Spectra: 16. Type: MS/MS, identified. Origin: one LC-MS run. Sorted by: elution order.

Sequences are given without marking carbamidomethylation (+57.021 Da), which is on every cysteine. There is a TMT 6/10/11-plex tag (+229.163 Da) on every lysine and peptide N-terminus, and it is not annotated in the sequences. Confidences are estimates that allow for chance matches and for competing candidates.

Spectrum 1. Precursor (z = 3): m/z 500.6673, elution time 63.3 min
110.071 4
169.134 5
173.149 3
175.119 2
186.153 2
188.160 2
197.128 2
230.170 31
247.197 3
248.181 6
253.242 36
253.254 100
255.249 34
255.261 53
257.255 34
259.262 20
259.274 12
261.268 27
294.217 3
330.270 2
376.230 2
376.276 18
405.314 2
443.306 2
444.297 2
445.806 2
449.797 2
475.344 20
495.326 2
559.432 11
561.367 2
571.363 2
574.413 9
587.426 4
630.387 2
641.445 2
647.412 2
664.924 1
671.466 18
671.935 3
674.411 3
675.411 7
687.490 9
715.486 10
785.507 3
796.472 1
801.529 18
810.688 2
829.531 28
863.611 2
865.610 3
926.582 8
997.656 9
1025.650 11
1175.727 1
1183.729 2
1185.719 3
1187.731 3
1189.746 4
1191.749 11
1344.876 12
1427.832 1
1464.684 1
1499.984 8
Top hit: KQNPVVK (confident, 99%)
Identified fragments:
- y1, 376.276
- y2, 475.344
- y3, 574.413
- y4, 671.466
- y5, 785.507
- b1, 587.426
- b1++, 294.217
- b2, 715.486
- b3, 829.531
- b4, 926.582
- b5, 1025.650
- a1, 559.432
- a2, 687.490
- a3, 801.529
- a5, 997.656
- prec, 1499.984
- intact tag, 230.170

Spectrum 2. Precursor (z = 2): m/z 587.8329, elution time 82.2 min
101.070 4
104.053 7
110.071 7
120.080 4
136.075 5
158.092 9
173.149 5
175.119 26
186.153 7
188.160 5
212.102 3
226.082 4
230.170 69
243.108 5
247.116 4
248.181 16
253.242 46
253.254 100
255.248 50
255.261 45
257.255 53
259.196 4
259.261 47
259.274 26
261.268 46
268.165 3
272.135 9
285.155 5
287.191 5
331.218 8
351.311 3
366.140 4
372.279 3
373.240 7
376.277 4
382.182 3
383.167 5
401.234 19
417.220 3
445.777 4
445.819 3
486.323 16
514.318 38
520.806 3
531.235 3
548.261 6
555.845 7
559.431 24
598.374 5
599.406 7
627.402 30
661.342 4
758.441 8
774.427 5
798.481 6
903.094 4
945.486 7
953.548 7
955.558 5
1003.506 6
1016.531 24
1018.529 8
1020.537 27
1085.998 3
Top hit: GNLLMQNR (confident, 99%)
Organism: Mytilus galloprovincialis
Identified fragments:
- y1, 175.119
- y3, 417.220
- y4, 548.261
- y5, 661.342
- y6, 774.427
- b1, 287.191
- b2, 401.234
- b3, 514.318
- b4, 627.402
- b5, 758.441
- y1-NH3, 158.092
- y2-NH3, 272.135
- y4-NH3, 531.235
- a1, 259.196
- a2, 373.240
- a3, 486.323
- a4, 599.406
- Imm-Q, 101.070
- Imm-M, 104.053
- intact tag, 230.170

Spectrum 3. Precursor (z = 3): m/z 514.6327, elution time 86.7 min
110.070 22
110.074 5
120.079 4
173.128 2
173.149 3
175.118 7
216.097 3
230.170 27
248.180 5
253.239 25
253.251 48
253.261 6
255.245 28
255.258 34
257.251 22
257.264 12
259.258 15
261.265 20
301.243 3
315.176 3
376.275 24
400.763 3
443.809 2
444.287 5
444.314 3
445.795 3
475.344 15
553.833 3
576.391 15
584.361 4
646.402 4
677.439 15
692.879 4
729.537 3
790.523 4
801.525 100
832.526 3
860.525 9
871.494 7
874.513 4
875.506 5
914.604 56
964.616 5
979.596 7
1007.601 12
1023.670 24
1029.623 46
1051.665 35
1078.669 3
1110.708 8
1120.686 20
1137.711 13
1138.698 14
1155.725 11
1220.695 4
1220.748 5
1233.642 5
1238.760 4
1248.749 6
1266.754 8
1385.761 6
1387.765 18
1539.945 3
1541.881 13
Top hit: KSGEFVNFR (probable, 90%)
Identified fragments:
- y1, 175.118
- b4, 860.525
- b5, 1007.601
- b6++, 553.833
- b7, 1220.695
- a4, 832.526
- a5, 979.596
- prec, 1541.881
- Imm-F, 120.079
- intact tag, 230.170
Likely interfering peptide: VKDIHSQLTTVK [z=4] - y1 376.275, y2 475.344, y3 576.391, y4 677.439, y5 790.523, b3 801.525, b4 914.604, b5 1051.665, b6 1138.698, b7 1266.754

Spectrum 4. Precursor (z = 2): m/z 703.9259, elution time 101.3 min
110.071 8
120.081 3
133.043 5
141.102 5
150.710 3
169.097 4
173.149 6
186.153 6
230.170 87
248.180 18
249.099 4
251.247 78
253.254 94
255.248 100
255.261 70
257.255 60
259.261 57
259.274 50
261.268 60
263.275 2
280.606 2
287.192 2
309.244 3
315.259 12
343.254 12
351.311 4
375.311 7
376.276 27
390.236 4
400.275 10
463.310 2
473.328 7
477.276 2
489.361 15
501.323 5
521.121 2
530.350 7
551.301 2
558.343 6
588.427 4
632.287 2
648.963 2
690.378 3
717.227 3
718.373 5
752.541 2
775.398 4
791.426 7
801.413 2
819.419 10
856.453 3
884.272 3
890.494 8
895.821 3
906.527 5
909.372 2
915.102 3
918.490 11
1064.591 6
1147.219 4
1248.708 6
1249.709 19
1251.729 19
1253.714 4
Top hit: LGTGCTVLK (probable, 90%)
Identified fragments:
- y1, 376.276
- y2, 489.361
- y3, 588.427
- y6, 906.527
- y8, 1064.591
- b1, 343.254
- b2, 400.275
- b3, 501.323
- b4, 558.343
- b5, 718.373
- b6, 819.419
- b7, 918.490
- b6-H2O, 801.413
- a1, 315.259
- a3, 473.328
- a4, 530.350
- a5, 690.378
- a6, 791.426
- a7, 890.494
- Imm-C(cam), 133.043
- intact tag, 230.170

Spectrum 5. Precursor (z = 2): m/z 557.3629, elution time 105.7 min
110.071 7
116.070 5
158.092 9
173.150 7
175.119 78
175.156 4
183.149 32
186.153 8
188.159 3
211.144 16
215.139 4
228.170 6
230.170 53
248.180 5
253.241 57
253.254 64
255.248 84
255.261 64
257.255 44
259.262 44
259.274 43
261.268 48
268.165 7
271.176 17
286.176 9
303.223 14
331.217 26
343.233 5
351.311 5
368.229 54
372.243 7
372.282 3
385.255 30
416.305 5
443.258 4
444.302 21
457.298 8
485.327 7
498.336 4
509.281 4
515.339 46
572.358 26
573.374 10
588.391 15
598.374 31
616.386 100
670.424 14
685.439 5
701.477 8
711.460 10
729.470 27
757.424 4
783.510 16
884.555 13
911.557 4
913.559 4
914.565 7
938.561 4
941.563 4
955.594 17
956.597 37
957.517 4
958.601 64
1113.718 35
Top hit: TLATIPIR (confident, 99%)
Organism: Mytilus galloprovincialis
Identified fragments:
- y1, 175.119
- y3, 385.255
- y4, 498.336
- y6, 670.424
- y7, 783.510
- b1, 331.217
- b2, 444.302
- b3, 515.339
- b4, 616.386
- b5, 729.470
- y1-NH3, 158.092
- y2-NH3, 271.176
- y3-NH3, 368.229
- b4-H2O, 598.374
- b5-H2O, 711.460
- a1, 303.223
- a2, 416.305
- a4, 588.391
- a5, 701.477
- prec, 1113.718
- LAT-H2O internal, 268.165
- LAT internal, 286.176
- intact tag, 230.170

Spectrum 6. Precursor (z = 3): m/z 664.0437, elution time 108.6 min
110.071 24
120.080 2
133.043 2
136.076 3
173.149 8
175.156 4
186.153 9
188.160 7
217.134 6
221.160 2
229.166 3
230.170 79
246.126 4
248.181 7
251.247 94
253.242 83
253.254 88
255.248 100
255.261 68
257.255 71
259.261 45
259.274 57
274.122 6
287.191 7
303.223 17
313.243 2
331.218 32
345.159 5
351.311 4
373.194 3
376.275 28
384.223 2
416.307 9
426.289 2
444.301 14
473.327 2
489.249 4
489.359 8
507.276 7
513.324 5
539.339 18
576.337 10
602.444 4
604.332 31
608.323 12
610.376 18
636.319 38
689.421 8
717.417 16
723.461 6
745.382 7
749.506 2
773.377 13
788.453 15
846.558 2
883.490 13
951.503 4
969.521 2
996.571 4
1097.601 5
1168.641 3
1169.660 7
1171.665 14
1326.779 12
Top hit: YGGEHVQGSPFIIK (probable, 90%)
Organism: Mytilus galloprovincialis
Identified fragments:
- y1, 376.275
- y2, 489.359
- y3, 602.444
- y4, 749.506
- y5, 846.558
- b3, 507.276
- b4, 636.319
- b5, 773.377
- a4, 608.323
- a5, 745.382
- Imm-H, 110.071
- Imm-F, 120.080
- Imm-Y, 136.076
- intact tag, 230.170
Likely interfering peptide: TICLAYK [z=2] - b2 444.301, y2 539.339, b3 604.332, y3 610.376, b4 717.417, y4 723.461, b5 788.453, y5 883.490, y6 996.571

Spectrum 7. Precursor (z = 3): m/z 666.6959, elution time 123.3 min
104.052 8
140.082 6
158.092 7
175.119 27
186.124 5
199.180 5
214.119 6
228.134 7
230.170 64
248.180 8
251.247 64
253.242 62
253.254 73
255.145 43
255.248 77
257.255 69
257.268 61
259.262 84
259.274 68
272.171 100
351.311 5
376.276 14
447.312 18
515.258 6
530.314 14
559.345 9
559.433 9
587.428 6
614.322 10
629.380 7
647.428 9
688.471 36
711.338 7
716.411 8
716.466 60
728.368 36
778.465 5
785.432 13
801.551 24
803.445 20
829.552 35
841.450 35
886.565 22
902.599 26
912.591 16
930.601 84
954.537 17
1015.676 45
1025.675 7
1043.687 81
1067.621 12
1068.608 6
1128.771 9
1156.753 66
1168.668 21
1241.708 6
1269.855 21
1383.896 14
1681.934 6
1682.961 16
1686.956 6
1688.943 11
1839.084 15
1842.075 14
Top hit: VSNVSSMASQMSIAK (probable, 90%)
Identified fragments:
- y1, 376.276
- y2, 447.312
- y4, 647.428
- y5, 778.465
- b3, 530.314
- b4, 629.380
- b5, 716.411
- b6, 803.445
- b6-H2O, 785.432
- Imm-M, 104.052
- intact tag, 230.170
Likely interfering peptide: KEITLIINVNEPR [z=3] - y1 175.119, y2 272.171, y4 515.258, y5 614.322, b2 716.466, y6 728.368, b3 829.552, y7 841.450, b4 930.601, y8 954.537, b5 1043.687, y9 1067.621, y10 1168.668, b7 1269.855, b8 1383.896

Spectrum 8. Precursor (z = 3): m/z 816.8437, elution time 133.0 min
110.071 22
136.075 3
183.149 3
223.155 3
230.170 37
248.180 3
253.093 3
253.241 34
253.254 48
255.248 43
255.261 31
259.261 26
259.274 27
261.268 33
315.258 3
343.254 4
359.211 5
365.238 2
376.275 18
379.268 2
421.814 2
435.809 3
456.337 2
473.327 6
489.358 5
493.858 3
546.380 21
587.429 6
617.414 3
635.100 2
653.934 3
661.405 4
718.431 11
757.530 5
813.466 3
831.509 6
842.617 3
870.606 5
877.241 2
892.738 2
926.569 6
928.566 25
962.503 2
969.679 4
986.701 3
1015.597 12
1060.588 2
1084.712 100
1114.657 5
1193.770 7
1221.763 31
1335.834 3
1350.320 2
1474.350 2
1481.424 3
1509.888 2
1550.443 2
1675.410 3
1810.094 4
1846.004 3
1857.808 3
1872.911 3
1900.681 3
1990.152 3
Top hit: KIGLVDHIVSPLGDGLK (confident, 99%)
Organism: Mytilus galloprovincialis
Identified fragments:
- y1, 376.275
- y2, 489.358
- y3, 546.380
- y4, 661.405
- y5, 718.431
- y6, 831.509
- y7, 928.566
- y8, 1015.597
- y9, 1114.657
- b1, 587.429
- b3, 757.530
- b3++, 379.268
- b4, 870.606
- b4++, 435.809
- b5, 969.679
- b6, 1084.712
- b7, 1221.763
- a4, 842.617
- a7, 1193.770
- DH internal, 253.093
- Imm-H, 110.071
- intact tag, 230.170

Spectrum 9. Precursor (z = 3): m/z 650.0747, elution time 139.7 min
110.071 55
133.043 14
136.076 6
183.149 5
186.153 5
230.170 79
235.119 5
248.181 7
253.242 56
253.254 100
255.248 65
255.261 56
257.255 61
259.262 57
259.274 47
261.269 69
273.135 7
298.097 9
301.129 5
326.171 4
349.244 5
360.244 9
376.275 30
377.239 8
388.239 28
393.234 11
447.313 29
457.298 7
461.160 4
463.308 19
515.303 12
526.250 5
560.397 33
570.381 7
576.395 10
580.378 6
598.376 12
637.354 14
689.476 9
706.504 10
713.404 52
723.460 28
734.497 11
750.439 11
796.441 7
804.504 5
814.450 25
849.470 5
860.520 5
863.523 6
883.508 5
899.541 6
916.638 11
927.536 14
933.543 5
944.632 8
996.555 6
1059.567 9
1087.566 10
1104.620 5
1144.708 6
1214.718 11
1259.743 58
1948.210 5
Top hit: FKPLAEDILSK (confident, 99%)
Organism: Mytilus galloprovincialis
Identified fragments:
- y1, 376.275
- y2, 463.308
- y3, 576.395
- y4, 689.476
- y5, 804.504
- y6, 933.543
- y9, 1214.718
- b1, 377.239
- b2, 734.497
- b4, 944.632
- b6, 1144.708
- b7, 1259.743
- a1, 349.244
- a2, 706.504
- a4, 916.638
- prec, 1948.210
- intact tag, 230.170
Likely interfering peptide: GTPIDTLCHYLAK [z=3] - b2 388.239, y2 447.313, y3 560.397, b4 598.376, b5 713.404, y4 723.460, b6 814.450, y5 860.520, b7 927.536, b8 1087.566

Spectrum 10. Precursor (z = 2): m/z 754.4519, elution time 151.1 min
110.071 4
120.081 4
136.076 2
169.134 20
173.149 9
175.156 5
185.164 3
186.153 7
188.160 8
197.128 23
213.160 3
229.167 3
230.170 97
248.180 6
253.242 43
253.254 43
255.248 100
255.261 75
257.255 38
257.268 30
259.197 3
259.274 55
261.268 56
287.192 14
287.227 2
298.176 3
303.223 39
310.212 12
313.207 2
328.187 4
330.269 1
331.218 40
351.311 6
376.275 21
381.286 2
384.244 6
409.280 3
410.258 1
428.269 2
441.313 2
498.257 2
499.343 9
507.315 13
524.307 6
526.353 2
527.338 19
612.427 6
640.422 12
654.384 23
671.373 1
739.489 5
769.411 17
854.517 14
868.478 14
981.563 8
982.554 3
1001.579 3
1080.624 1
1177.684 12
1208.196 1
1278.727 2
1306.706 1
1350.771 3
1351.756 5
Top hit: TPVLVDFMK (confident, 99%)
Organism: Mytilus galloprovincialis
Identified fragments:
- y1, 376.275
- y2, 507.315
- y3, 654.384
- y4, 769.411
- y5, 868.478
- y6, 981.563
- y7, 1080.624
- y8, 1177.684
- b1, 331.218
- b2, 428.269
- b3, 527.338
- b4, 640.422
- b5, 739.489
- b6, 854.517
- b7, 1001.579
- b2-H2O, 410.258
- a1, 303.223
- a3, 499.343
- a4, 612.427
- PVL internal, 310.212
- LVD internal, 328.187
- PVLV internal, 409.280
- PVLVD internal, 524.307
- PVLVDF internal, 671.373
- Imm-F, 120.081
- intact tag, 230.170

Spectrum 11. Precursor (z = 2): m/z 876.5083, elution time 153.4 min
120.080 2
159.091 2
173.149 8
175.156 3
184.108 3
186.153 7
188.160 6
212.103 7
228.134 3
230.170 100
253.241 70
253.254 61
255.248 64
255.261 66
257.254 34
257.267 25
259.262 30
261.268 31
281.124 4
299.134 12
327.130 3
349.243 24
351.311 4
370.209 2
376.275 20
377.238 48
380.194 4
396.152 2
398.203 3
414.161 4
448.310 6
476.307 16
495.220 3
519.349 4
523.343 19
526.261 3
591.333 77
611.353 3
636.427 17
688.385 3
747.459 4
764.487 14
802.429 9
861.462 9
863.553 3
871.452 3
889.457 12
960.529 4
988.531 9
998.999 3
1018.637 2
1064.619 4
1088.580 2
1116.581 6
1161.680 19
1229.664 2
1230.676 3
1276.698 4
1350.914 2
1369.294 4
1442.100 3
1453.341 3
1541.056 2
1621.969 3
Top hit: FVDPNSVQLFK (confident, 99%)
Organism: Mytilus galloprovincialis
Identified fragments:
- y1, 376.275
- y2, 523.343
- y3, 636.427
- y4, 764.487
- y5, 863.553
- y7, 1064.619
- y8, 1161.680
- y9, 1276.698
- b1, 377.238
- b2, 476.307
- b3, 591.333
- b4, 688.385
- b5, 802.429
- b6, 889.457
- b7, 988.531
- b8, 1116.581
- b9, 1229.664
- y4-NH3, 747.459
- b6-H2O, 871.452
- a1, 349.243
- a2, 448.310
- a6, 861.462
- a7, 960.529
- PNS-H2O internal, 281.124
- PNS internal, 299.134
- DPN internal, 327.130
- PNSV internal, 398.203
- DPNS internal, 414.161
- PNSVQ internal, 526.261
- Imm-F, 120.080
- intact tag, 230.170
- b9 13C, 1230.676

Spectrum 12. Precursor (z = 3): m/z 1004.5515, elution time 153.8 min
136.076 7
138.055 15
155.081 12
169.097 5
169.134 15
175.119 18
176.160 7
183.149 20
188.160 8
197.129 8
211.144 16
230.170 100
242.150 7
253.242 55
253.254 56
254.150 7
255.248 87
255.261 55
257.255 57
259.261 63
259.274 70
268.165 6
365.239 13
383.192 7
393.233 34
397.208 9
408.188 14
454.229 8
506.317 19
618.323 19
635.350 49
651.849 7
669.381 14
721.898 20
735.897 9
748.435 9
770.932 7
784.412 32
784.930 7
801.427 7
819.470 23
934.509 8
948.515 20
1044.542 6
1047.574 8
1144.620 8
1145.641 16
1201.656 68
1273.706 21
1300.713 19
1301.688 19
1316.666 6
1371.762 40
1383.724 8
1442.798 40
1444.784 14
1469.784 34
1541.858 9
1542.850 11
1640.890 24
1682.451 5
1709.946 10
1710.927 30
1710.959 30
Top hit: YLYDKCPAVAAVGPVEALPIYSR as its M+1 isotope (probable, 90%)
Identified fragments:
- y1, 175.119
- y5, 635.350
- y6, 748.435
- y7, 819.470
- y8, 948.515
- y9, 1047.574
- y11, 1201.656
- y12, 1300.713
- y13, 1371.762
- y14, 1442.798
- y14++, 721.898
- y15, 1541.858
- y17, 1709.946
- b1, 393.233
- b2, 506.317
- b3, 669.381
- b4, 784.412
- b6, 1301.688
- b8, 1469.784
- b9++, 784.930
- b11, 1710.927
- y3-NH3, 408.188
- y5-NH3, 618.323
- a1, 365.239
- a6, 1273.706
- GP internal, 155.081
- PA internal, 169.097
- PV-CO internal, 169.134
- LP-CO internal, 183.149
- PV internal, 197.129
- LP internal, 211.144
- AVA internal, 242.150
- VGP internal, 254.150
- PAV internal, 268.165
- GPVE internal, 383.192
- PVEA internal, 397.208
- Imm-Y, 136.076
- intact tag, 230.170
- y15 13C, 1542.850
- y17 13C, 1710.959

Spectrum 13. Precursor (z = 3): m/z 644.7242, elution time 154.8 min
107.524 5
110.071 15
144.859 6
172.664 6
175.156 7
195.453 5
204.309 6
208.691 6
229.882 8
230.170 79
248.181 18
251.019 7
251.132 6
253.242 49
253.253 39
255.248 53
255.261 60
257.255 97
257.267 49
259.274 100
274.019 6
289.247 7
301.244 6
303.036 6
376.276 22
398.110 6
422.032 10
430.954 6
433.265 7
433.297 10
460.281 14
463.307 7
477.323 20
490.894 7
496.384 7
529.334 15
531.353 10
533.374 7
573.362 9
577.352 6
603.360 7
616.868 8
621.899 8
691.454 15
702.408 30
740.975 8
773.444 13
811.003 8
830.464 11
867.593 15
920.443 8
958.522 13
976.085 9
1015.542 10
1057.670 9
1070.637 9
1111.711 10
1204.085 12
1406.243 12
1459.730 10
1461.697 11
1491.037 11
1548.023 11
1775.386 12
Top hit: VMIEAGQGLITITK (confident, 99%)
Organism: Mytilus galloprovincialis
Identified fragments:
- y1, 376.276
- y2, 477.323
- y4, 691.454
- b2, 460.281
- b3, 573.362
- b4, 702.408
- b5, 773.444
- b6, 830.464
- b7, 958.522
- b8, 1015.542
- a1, 301.244
- intact tag, 230.170

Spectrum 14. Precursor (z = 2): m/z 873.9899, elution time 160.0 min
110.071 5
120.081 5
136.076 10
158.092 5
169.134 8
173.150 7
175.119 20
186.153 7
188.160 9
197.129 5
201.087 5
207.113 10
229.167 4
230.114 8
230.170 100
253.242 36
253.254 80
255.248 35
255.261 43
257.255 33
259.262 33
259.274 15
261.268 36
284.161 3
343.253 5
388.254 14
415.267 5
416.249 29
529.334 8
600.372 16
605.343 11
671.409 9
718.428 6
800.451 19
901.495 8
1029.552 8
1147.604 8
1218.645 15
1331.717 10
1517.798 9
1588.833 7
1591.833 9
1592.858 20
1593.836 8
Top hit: WLAAETQLPVSFR (confident, 99%)
Organism: Mytilus galloprovincialis
Identified fragments:
- y1, 175.119
- y5, 605.343
- y6, 718.428
- y10, 1147.604
- y11, 1218.645
- y12, 1331.717
- b1, 416.249
- b2, 529.334
- b3, 600.372
- b4, 671.409
- b5, 800.451
- b6, 901.495
- b7, 1029.552
- y1-NH3, 158.092
- a1, 388.254
- PVS internal, 284.161
- Imm-F, 120.081
- intact tag, 230.170

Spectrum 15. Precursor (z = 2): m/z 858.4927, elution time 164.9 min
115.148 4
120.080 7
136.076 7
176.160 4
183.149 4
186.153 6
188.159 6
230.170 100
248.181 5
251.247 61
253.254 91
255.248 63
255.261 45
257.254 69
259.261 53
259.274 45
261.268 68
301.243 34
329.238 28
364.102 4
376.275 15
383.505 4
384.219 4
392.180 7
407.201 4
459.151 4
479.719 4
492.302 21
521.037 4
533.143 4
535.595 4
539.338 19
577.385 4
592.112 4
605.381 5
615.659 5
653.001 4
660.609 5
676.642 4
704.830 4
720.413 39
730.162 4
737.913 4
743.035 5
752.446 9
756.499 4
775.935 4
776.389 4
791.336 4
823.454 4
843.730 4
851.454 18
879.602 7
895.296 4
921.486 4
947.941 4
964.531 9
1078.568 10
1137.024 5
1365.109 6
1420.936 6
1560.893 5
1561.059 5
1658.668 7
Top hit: VYLDMLNVYK (confident, 99%)
Organism: Mytilus galloprovincialis
Identified fragments:
- y1, 376.275
- y2, 539.338
- y4, 752.446
- b1, 329.238
- b2, 492.302
- b3, 605.381
- b4, 720.413
- b5, 851.454
- b6, 964.531
- b7, 1078.568
- a1, 301.243
- a3, 577.385
- a5, 823.454
- YLD internal, 392.180
- Imm-Y, 136.076
- intact tag, 230.170

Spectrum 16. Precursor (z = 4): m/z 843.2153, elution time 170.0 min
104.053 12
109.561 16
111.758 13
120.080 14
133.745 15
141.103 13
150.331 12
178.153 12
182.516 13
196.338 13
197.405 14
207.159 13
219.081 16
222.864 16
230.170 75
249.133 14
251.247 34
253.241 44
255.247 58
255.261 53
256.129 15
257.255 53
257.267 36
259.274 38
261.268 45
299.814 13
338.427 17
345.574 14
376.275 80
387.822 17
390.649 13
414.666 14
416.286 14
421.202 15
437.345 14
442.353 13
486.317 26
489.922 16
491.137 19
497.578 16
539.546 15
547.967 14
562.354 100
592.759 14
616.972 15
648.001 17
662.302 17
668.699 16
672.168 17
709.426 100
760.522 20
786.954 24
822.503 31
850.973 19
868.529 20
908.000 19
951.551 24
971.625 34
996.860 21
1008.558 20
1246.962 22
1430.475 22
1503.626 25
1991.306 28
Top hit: DGVLKPSTTNTQNLSMSVSELFWK (probable, 90%)
Organism: Mytilus galloprovincialis
Identified fragments:
- y1, 376.275
- y2, 562.354
- y3, 709.426
- y4, 822.503
- y5, 951.551
- b5, 971.625
- b5++, 486.317
- b11++, 786.954
- b12++, 850.973
- b13++, 908.000
- Imm-M, 104.053
- Imm-F, 120.080
- intact tag, 230.170

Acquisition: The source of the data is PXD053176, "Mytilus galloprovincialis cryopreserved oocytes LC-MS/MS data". Material from Mytilus galloprovincialis was analysed. Sample conditions: material: oocytes; multiplexed conditions: seawater control, DMSO 1.5 M, ethylene glycol 1.5 M, each cryoprotectant with flash freezing or monitored slow freezing; fraction: 7. Enzymatic digestion was performed using trypsin. Tandem mass spectra were obtained on LTQ Orbitrap Elite.